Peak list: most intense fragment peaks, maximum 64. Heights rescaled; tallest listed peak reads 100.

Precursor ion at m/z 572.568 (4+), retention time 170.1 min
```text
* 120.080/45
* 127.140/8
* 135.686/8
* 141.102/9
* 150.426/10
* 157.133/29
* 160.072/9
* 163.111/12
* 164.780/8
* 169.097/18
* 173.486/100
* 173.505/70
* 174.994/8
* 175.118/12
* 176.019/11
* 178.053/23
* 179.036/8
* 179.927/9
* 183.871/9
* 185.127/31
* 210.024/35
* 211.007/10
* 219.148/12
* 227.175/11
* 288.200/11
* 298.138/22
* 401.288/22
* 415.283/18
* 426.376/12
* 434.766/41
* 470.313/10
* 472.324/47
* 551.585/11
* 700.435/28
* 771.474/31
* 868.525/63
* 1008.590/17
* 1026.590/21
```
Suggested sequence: ALIGMTAGATGAFVGTPAEVALIR
Reliability: 90%
Alternative assignments: none close
Elemental formula: C102H171N27O30S; Share of listed intensity explained: 53%; Taxon: Mus musculus; Order not shown by the fragments: A1-L2, I3-V14, G15-T16, E19-V20
Annotated peaks: 120.080: immonium F, 141.102: int PA-CO, 157.133: a2, 169.097: int PA, 175.118: y1, 185.127: b2, 227.175: int LI, 288.200: y2, 298.138: int PAE, 401.288: y3, 434.766: y8²⁺, 472.324: y4, 700.435: y6, 771.474: y7, 868.525: y8, 1008.590: y10-H2O, 1026.590: y10

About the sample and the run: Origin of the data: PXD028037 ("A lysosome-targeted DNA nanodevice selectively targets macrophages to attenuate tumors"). Taxonomy: Mus musculus. Digestion of the proteins employed trypsin. The measurements used Orbitrap Fusion Lumos as the mass spectrometer and HCD for fragmentation.